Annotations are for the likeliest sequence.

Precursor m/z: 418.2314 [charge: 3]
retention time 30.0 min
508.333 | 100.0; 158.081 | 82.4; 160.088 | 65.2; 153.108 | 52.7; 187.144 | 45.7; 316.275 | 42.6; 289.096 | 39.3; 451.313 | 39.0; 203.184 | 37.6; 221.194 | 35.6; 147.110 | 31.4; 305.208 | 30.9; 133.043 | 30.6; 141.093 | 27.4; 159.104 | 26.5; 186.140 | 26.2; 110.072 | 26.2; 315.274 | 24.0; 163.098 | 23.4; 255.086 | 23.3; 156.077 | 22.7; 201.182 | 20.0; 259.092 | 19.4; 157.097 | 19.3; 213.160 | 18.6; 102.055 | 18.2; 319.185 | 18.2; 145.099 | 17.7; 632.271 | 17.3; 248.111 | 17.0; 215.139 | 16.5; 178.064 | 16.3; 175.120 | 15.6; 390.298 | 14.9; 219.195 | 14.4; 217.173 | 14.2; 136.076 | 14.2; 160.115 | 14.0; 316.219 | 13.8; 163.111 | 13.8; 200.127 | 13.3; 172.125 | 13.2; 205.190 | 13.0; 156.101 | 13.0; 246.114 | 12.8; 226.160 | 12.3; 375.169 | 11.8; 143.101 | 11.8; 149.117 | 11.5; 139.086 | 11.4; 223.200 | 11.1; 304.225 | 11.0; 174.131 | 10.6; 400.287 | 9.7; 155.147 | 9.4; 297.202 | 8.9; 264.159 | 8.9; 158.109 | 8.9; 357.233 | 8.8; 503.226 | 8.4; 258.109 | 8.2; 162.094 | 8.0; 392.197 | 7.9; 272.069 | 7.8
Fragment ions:
m/z 451.313: y1 +K(itraq8)
m/z 226.160: y1^2
m/z 508.333: y2 +G
m/z 215.139: b2 +TL
m/z 375.169: b3 +C(cam)
m/z 503.226: b4 +Q
m/z 632.271: b5 +E
m/z 187.144: a2
m/z 102.055: imm. E
m/z 133.043: imm. C(cam)
Best hit: TLC(cam)QELGK(itraq8) (confidence 99%)
Mods: carbamidomethylation on C3 and an iTRAQ 8-plex tag on K8; Error: -6.1 ppm; Matched intensity: 21%; Backbone bonds with an ion: 6 of 7; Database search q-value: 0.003; Organism: Penaeus vannamei; Observed mass: 1251.672 Da

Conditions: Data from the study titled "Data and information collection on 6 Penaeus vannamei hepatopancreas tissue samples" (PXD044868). The sample was sourced from Penaeus vannamei. Experimental condition: material: hepatopancreas; treatment: white spot syndrome virus infection; time: 12 h post infection. Enzyme used for proteolysis: trypsin. MS used: Q Exactive HF.